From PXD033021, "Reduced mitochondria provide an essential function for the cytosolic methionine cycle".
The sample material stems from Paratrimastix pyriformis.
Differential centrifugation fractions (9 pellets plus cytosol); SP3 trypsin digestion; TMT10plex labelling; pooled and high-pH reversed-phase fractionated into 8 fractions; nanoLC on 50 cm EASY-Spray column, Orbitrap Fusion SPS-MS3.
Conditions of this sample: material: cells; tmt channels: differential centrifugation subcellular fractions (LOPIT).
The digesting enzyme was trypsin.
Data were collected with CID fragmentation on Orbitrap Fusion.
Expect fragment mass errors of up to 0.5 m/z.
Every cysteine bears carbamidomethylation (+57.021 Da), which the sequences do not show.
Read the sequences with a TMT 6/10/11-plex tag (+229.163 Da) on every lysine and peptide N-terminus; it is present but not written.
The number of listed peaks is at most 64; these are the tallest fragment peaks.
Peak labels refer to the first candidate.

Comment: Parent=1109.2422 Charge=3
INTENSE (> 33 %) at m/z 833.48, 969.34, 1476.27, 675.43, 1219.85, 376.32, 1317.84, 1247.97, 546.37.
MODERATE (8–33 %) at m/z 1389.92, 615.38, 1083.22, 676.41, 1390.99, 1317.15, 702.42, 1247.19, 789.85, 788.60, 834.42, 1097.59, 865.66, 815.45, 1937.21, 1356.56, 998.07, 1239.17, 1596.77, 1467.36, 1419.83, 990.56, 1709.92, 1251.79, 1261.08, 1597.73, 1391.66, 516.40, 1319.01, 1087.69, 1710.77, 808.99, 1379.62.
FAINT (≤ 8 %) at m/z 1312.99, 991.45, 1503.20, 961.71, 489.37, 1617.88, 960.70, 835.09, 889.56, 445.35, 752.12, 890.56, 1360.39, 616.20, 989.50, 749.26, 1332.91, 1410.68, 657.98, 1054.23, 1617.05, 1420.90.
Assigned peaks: 376.32 = y1; 445.35 = b3; 489.37 = y2; 516.40 = b4; 546.37 = y3; 615.38 = b5; 616.20 = b5 M+1; 675.43 = y4; 676.41 = y4 M+1; 702.42 = b6; 752.12 = y12²⁺; 788.60 = y5; 789.85 = b14-H2O²⁺; 808.99 = y13²⁺; 815.45 = b7-H2O; 833.48 = b7; 834.42 = b7 M+1; 865.66 = y14²⁺; 889.56 = y6; 969.34 = b17²⁺; 990.56 = y7; 991.45 = y7 M+1; 1054.23 = b19²⁺; 1087.69 = y8-H2O or y18-H2O²⁺; 1219.85 = y9; 1247.19 = y21²⁺; 1312.99 = y22²⁺; 1317.15 = b24-H2O²⁺; 1332.91 = y10; 1356.56 = y23²⁺; 1379.62 = b12-NH3; 1389.92 = y11; 1596.77 = b14; 1597.73 = b14 M+1; 1617.05 = y13; 1617.88 = y13 M+1; 1709.92 = b15; 1710.77 = b15 M+1
Possible peptides:
1. SGAAVSMPGM[Oxidation]M[Oxidation]DTVLNLGLNDTTIEGLK: high
Modified residues: oxidation on M10 and oxidation on M11
Intensity explained: 67%
Backbone bonds with an ion: 18 of 27
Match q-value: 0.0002
Measured neutral mass: 3324.705 Da
Residues the ladder does not order: S1-A3, P8-V14, N20-D21